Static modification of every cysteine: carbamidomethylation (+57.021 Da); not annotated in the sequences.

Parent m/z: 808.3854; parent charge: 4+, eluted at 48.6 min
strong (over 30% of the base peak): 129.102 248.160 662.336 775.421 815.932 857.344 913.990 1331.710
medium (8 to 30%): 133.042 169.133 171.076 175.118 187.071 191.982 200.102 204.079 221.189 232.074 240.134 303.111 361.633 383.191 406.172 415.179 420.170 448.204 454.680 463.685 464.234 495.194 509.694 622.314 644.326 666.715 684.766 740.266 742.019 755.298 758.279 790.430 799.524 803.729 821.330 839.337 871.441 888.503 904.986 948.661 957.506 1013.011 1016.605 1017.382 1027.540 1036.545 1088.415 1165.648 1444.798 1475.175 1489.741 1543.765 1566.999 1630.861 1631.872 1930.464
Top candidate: EM(+15.99)EHNTVCAAGTSPVGEIGEEKILPTSETK - almost certain, 99%
Mods: oxidation on M2
Calculated monoisotopic mass: 3229.5119 Da
Source protein: Protein SON (SON, P18583)
Residues: 1544-1573
Organism: Homo sapiens
Marked peaks: 662.336 -> y6, 913.990 -> y17²⁺, 857.344 -> b7, 775.421 -> y7, 815.932 -> y15²⁺, 129.102 -> y1-H2O, 248.160 -> y2, 1331.710 -> y12, 133.042 -> Imm-C(cam), 839.337 -> b7-H2O, 888.503 -> y8, 1088.415 -> b9, 740.266 -> b6-H2O, 383.191 -> internal PVGE, 1036.545 -> y20²⁺, 1631.872 -> y15+i, 1444.798 -> y13, 303.111 -> internal CAA, 1016.605 -> y9, 420.170 -> b7-H2O²⁺, 758.279 -> b6, 1630.861 -> y15, 1027.540 -> y20-H2O²⁺, 232.074 -> internal CA, 904.986 -> y17-H2O²⁺, 200.102 -> internal AAG, 957.506 -> y18²⁺, 1017.382 -> b8, 187.071 -> internal GE, 644.326 -> y6-H2O, 204.079 -> internal CA-CO, 464.234 -> y4

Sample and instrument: Taxonomy: Homo sapiens. The sample: clinical group: histologically normal; time: fetal; material: ovary; extract: basic reversed-phase peptide fractionation; method: basic reversed-phase fractionation, LTQ Orbitrap Elite; fraction: 14. Proteolysis was carried out with trypsin. Spectra were acquired by HCD fragmentation.